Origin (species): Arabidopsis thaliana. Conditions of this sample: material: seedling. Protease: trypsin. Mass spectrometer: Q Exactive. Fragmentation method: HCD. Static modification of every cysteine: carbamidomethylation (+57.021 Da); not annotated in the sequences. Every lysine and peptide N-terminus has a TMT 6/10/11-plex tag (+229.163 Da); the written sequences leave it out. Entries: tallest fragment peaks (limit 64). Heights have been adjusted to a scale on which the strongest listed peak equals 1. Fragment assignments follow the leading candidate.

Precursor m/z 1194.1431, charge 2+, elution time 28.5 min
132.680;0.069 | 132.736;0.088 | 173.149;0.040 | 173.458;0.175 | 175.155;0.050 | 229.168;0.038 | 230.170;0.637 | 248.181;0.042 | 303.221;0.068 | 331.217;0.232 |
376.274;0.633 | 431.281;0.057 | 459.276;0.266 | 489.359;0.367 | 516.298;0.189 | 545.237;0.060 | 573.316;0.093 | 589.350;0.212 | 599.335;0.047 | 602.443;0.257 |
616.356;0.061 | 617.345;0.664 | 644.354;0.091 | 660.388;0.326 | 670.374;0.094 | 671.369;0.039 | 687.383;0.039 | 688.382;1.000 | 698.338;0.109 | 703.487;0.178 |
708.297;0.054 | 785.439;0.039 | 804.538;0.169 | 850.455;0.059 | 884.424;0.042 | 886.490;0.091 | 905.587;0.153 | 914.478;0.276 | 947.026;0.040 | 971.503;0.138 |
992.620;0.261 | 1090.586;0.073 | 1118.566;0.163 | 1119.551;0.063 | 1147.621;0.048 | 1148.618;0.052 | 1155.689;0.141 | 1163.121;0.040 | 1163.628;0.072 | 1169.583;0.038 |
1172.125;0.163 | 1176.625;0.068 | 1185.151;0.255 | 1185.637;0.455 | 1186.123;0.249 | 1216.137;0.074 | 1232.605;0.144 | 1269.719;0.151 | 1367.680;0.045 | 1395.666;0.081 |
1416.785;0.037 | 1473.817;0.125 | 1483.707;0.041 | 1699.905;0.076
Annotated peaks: {"cleaved tag": 230.17, "a(1)": 303.22, "b(1)": 331.22, "y(1)": 376.27, "a(2)": 431.28, "b(2)": 459.28, "y(2)": 489.36, "b(3)": 516.30, "internal PEGFN": 545.24, "a(4)": 589.35, "b(4)-H2O": 599.34, "y(3)": 602.44, "b(4)": 617.35, "a(5)": 660.39, "b(5)-H2O": 670.37, "b(5)": 688.38, "y(4)": 703.49, "internal PEGFNY": 708.30, "b(6)": 785.44, "y(5)": 804.54, "y(13) 2+": 850.46, "y(6)": 905.59, "b(7)": 914.48, "b(8)": 971.50, "y(7)": 992.62, "b(9)": 1118.57, "y(8)": 1155.69, "precursor-H2O 2+": 1185.15, "precursor-NH3 2+": 1185.64, "b(10)": 1232.61, "y(9)": 1269.72, "a(11)": 1367.68, "b(11)": 1395.67, "y(10)": 1416.79, "y(11)": 1473.82, "y(13)": 1699.91}
Possible sequences:
1. TQGTAPEGFNYSTTTLLK - 0.99
Monoisotopic mass: 2386.2786 Da
Precursor error: -2.9 ppm
Backbone bonds with an ion: 17 of 17
Observed mass: 2386.272 Da